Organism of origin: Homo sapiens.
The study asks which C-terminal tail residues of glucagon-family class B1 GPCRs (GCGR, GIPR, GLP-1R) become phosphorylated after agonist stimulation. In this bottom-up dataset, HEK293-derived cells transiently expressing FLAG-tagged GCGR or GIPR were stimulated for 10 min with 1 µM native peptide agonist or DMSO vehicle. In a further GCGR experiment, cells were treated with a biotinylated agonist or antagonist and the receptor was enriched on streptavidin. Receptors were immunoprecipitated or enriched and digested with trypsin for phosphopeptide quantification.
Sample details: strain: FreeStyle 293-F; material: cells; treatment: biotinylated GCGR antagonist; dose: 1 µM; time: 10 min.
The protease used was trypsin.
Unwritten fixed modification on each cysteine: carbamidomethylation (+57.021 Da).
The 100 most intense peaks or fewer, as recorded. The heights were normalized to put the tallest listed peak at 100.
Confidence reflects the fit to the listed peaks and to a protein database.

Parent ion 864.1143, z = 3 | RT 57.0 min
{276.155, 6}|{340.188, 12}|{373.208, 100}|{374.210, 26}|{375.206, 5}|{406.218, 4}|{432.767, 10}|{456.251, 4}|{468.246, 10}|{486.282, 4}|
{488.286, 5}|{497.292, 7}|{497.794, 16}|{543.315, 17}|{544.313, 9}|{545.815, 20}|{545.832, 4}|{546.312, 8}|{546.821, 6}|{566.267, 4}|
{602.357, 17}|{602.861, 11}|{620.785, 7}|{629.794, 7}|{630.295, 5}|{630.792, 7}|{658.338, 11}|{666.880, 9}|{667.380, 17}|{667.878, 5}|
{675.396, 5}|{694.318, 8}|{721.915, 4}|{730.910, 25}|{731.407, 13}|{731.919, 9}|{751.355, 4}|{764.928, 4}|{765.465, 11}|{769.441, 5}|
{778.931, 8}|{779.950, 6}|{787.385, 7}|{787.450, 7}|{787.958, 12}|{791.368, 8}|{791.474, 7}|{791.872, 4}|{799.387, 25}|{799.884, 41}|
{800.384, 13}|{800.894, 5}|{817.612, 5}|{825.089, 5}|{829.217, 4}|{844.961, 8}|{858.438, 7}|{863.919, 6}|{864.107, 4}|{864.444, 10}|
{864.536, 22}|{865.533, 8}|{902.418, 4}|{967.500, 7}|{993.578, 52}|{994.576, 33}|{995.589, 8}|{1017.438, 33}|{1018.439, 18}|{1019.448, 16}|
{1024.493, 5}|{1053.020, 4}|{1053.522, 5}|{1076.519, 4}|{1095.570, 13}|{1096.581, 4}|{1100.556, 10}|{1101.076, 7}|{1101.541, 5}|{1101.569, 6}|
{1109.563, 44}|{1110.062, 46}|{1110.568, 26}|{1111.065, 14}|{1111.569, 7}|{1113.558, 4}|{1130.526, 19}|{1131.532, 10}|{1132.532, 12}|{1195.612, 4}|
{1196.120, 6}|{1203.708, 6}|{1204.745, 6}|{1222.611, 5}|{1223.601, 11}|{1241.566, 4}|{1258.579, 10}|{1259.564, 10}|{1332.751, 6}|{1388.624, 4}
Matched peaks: 276.155 y2+, 373.208 y3+, 543.315 y5+, 658.338 y6+, 787.385 y7+, 902.418 y8+, 1017.438 y9+, 1130.526 y10+, 1258.579 y11+, 629.794 y11++, 694.318 y12++, 799.387 y14++, 456.251 b4+, 765.465 b7+, 432.767 b8++, 993.578 b9+, 497.292 b9++, 545.815 b10++, 1203.708 b11+, 602.357 b11++, 1332.751 b12+, 666.880 b12++, 730.910 b13++, 787.450 b14++, 844.961 b15++, 1053.020 b19++, 1109.563 b20++, 1222.611 b22++, 1241.566 y11-NH3+, 620.785 y11-H2O++, 488.286 b9-H2O++, 721.915 b13-H2O++, 778.931 b14-NH3++, 1100.556 b20-H2O++, 858.438 parent-NH3+++, 864.107 parent+++, 340.188 int EPL, 468.246 int PLEQ, 374.210 y3+ isotope, 544.313 y5+ isotope, 546.312 b10++ isotope, 602.861 b11++ isotope, 630.295 y11++ isotope, 630.792 y11++ 2nd isotope, 731.407 b13++ isotope, 787.958 b14++ isotope, 799.884 y14++ isotope, 800.384 y14++ 2nd isotope, 864.444 parent+++ isotope, 994.576 b9+ isotope, 1018.439 y9+ isotope, 1019.448 y9+ 2nd isotope, 1053.522 b19++ isotope, 1110.062 b20++ isotope, 1110.568 b20++ 2nd isotope, 1111.065 b20++ 3rd isotope, 1131.532 y10+ isotope, 1132.532 y10+ 2nd isotope
Best match: TTPRPVIVEPLEQLDDEDGLPEK [0.99]
Explained intensity: 76% | Source protein: Splicing factor, proline- and glutamine-rich (SFPQ, P23246) | Residues: 440-462 | Protein's organism: Homo sapiens | Termini: one end was not made by the enzyme | Residues the ladder does not order: T1-R4, P5-I7